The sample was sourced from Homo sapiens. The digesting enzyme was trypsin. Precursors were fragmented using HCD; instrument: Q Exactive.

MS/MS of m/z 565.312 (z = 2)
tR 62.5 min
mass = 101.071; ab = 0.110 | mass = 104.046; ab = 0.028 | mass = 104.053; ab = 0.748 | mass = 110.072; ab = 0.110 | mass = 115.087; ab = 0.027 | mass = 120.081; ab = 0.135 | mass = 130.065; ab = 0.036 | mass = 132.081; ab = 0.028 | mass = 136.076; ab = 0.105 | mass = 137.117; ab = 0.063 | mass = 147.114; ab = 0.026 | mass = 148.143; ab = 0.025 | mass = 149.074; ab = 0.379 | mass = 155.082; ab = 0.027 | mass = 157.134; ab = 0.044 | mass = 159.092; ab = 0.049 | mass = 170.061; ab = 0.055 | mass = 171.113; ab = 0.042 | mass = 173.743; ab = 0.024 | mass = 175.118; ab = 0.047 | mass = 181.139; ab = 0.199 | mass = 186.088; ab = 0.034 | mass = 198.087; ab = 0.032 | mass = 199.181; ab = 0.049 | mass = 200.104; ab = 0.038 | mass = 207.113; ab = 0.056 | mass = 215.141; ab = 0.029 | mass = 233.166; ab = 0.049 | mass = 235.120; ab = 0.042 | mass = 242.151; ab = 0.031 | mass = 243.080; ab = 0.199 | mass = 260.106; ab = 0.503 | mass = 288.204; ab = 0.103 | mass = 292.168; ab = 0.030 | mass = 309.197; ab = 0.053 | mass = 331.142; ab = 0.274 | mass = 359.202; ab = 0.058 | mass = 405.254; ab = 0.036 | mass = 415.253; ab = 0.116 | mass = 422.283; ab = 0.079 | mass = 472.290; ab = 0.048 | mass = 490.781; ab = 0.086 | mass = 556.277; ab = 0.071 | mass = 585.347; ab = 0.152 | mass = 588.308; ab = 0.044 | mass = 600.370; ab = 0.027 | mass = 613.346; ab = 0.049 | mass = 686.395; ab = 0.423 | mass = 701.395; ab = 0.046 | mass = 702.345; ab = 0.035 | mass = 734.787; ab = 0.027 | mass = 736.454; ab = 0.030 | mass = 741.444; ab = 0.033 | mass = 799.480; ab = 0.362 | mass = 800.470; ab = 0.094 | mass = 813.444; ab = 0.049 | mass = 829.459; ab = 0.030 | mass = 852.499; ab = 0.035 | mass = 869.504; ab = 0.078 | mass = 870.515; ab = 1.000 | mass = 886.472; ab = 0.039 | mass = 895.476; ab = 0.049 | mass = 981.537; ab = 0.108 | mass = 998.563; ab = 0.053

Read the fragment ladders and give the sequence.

Precursor at m/z 565.312 and 2+, hence neutral mass 1128.609 Da.

y series | from C-terminus | start H2O + H+ (19.018):
y1 181.139: +162.121 = R(+6.02)
y2 309.197: +128.058 = Q
y3 422.283: +113.086 = L/I
y4 585.347: +163.064 = Y
y5 686.395: +101.048 = T
y6 799.480: +113.085 = L/I
y7 870.515: +71.035 = A
The whole peptide (MH+) lies 259.10 above the last y ion, matching possibly C + R, or M + Q

b series, read from the N-terminus, starting from a proton (1.007):
b2 260.106: +259.099 = possibly C + R, or M + Q
b3 331.142: +71.036 = A

Result: [259.099]ALTYLQR[Label:13C(6)], incomplete where a mass is shown. Mass does not tell L from I, so L stands for either.

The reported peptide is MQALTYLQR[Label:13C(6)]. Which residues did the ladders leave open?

MQ weighs 259.099, for the gap of 259.099.
Its calculated mass is 1128.606 Da, and the precursor gives 1128.609.

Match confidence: very strong
Assignments: {"y1": 181.139, "y2": 309.197, "y3": 422.283, "y4": 585.347, "y5": 686.395, "y6": 799.480, "y7": 870.515, "b2": 260.106, "b3": 331.142, "y2-NH3": 292.168, "y3-NH3": 405.254, "y7-H2O": 852.499, "y8-H2O(2+)": 490.781, "b2-NH3": 243.080, "int QA": 200.104, "int LT": 215.141, "int LQ": 242.151, "imm Q": 101.071, "imm M": 104.053, "imm Y": 136.076}